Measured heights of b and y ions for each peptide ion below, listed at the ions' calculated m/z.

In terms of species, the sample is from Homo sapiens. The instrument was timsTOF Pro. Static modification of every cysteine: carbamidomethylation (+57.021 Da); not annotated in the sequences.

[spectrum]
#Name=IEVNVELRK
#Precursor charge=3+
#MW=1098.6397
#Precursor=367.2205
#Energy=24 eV
|Mass|height (%)|annotation|
|:-:|:-:|:-:|
|857.520|56|y7|
|758.452|69|y6|
|644.409|32|y5|
|555.314|28|b5|
|545.341|72|y4|
|477.274|100|b8++|
|416.298|82|y3|
|342.202|58|b3|
|303.214|54|y2|

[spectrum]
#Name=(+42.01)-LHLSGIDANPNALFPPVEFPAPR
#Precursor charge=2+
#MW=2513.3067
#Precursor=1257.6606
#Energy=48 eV
|Mass|height (%)|annotation|
|:-:|:-:|:-:|
|1454.779|40|y13|
|1245.622|20|b12|
|1174.585|87|b11|
|1156.615|43|y10|
|1009.547|57|y9|
|963.489|52|b9|
|912.494|12|y8|
|849.446|56|b8|
|778.409|13|b7|
|663.382|59|b6|
|587.330|45|y5|
|493.277|85|b4|
|440.262|66|y4|
|406.245|83|b3|
|293.161|83|b2|
|272.172|100|y2|

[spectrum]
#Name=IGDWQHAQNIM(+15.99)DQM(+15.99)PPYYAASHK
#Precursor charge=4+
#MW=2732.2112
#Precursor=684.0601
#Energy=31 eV
|Mass|height (%)|annotation|
|:-:|:-:|:-:|
|1225.531|40|b21++|
|1163.559|15|b10|
|1050.475|19|b9|
|1033.510|30|y9|
|1029.446|20|b17++|
|963.430|57|y16++|
|936.457|16|y8|
|936.432|41|b8|
|850.861|34|b14++|
|839.405|27|y7|
|777.344|45|b13++|
|737.337|38|b6|
|713.314|31|b12++|
|712.319|45|y12++|
|676.341|17|y6|
|655.801|42|b11++|
|600.278|9|b5|
|582.283|71|b10++|
|525.741|40|b9++|
|517.259|100|y9++|
|513.278|47|y5|
|468.732|48|y8++|
|442.241|34|y4|
|286.140|30|b3|
|284.172|53|y2|

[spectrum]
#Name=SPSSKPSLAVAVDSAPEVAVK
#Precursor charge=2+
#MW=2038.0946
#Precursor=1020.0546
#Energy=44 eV
|Mass|height (%)|annotation|
|:-:|:-:|:-:|
|1255.689|22|y13|
|1239.658|12|b13|
|1124.631|28|b12|
|1085.584|56|y11|
|1014.547|56|y10|
|954.525|25|b10|
|915.478|60|y9|
|855.457|57|b9|
|800.451|12|y8|
|784.420|55|b8|
|713.419|11|y7|
|642.382|48|y6|
|584.304|57|b6|
|487.251|28|b5|
|416.287|79|y4|
|359.156|27|b4|
|317.218|100|y3|

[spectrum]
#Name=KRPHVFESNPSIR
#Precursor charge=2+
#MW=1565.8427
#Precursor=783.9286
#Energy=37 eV
|Mass|height (%)|annotation|
|:-:|:-:|:-:|
|1282.654|23|y11|
|1095.569|46|b9|
|949.474|55|y8|
|673.363|35|y6|
|618.383|65|b5|
|586.331|56|y5|
|285.203|100|b2|

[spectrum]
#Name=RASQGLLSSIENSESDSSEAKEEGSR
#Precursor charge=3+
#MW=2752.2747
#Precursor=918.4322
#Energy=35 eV
|Mass|height (%)|annotation|
|:-:|:-:|:-:|
|1142.616|73|b11|
|1079.496|50|y10|
|992.464|89|y9|
|924.932|36|b18++|
|900.490|42|b9|
|806.340|50|y15++|
|726.426|21|b7|
|705.353|33|y6|
|672.349|100|b13++|
|641.281|91|y12++|
|613.342|56|b6|
|577.258|20|y5|
|540.252|92|y10++|
|500.258|58|b5|
|443.236|53|b4|
|319.172|79|y3|

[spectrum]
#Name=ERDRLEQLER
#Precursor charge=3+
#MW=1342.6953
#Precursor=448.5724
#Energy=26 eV
|Mass|height (%)|annotation|
|:-:|:-:|:-:|
|787.431|24|y6|
|674.347|12|y5|
|585.299|61|b9++|
|545.304|62|y4|
|529.783|82|y8++|
|520.778|29|b8++|
|472.270|71|y7++|
|417.246|81|y3|
|401.178|24|b3|
|400.206|100|b6++|
|304.162|42|y2|

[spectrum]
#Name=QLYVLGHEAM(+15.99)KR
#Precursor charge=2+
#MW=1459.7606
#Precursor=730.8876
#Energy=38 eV
|Mass|height (%)|annotation|
|:-:|:-:|:-:|
|1286.656|39|b11|
|1219.625|11|y10|
|1056.562|90|y9|
|957.493|100|y8|
|844.409|54|y7|
|787.388|62|y6|
|674.387|67|b6|
|650.329|52|y5|
|617.366|65|b5|
|521.286|53|y4|
|504.282|50|b4|
|405.213|75|b3|
|303.214|87|y2|
|242.150|32|b2|